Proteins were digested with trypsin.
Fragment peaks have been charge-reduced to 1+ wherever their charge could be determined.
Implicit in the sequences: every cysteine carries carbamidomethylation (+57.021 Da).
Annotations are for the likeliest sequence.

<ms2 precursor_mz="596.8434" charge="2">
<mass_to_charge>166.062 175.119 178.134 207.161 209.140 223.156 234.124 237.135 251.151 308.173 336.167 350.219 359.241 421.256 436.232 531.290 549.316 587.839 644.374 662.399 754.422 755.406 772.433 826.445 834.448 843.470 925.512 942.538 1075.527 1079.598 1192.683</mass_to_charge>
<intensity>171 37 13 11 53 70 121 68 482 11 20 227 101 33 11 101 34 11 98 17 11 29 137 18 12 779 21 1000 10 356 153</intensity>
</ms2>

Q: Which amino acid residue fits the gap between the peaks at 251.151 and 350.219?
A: A difference of 99.068 is observed; it matches valine (V), residue mass 99.068.

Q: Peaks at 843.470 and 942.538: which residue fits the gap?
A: A gap of 99.068 fits valine (V), residue mass 99.068.

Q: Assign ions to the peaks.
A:
| m/z | ion |
|---|---|
| 175.119 | y1 |
| 359.241 | y3 |
| 531.290 | y5 |
| 644.374 | y6 |
| 772.433 | y7 |
| 843.470 | y8 |
| 942.538 | y9 |
| 1079.598 | y10 |
| 251.151 | b2 |
| 350.219 | b3 |
| 421.256 | b4 |
| 549.316 | b5 |
| 662.399 | b6 |
| 834.448 | b8 |
| 754.422 | y7-H2O |
| 755.406 | y7-NH3 |
| 826.445 | y8-NH3 |
| 925.512 | y9-NH3 |
| 223.156 | a2 |
| 587.839 | parent-H2O++ |
| 1192.683 | parent |
| 209.140 | internal-HV-CO |
| 237.135 | internal-HV |
| 308.173 | internal-HVA |
| 436.232 | internal-HVAQ |

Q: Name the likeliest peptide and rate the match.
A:
1. IHVAQIGDALR	confident, 99%

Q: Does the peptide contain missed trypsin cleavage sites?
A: Missed sites: 0.